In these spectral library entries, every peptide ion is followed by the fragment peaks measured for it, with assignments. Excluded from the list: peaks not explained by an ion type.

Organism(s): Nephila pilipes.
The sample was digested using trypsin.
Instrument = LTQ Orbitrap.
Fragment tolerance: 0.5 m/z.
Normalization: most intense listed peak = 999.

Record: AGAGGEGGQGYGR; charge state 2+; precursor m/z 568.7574
232.16 : 197 y2
257.17 : 35 b4
314.30 : 28 b5
395.23 : 125 y3
415.18 : 34 a6
425.11 : 257 b6-H2O
443.22 : 219 b6
444.17 : 18 b6 iso1
452.31 : 500 y4
469.42 : 419 y10^2
482.34 : 154 b7-H2O
504.92 : 472 y11^2
533.24 : 177 y12^2
560.01 : 919 parent-H2O^2
580.26 : 72 y5
637.41 : 253 y6
638.34 : 27 y6 iso1
667.37 : 174 b9-H2O
677.39 : 62 y7-NH3
685.30 : 103 b9
694.43 : 999 y7
695.51 : 140 y7 iso1
724.35 : 82 b10-H2O
823.38 : 220 y8
880.56 : 369 y9
887.27 : 190 b11-H2O
905.31 : 195 b11
937.38 : 193 y10
Estimated confidence: high, 99%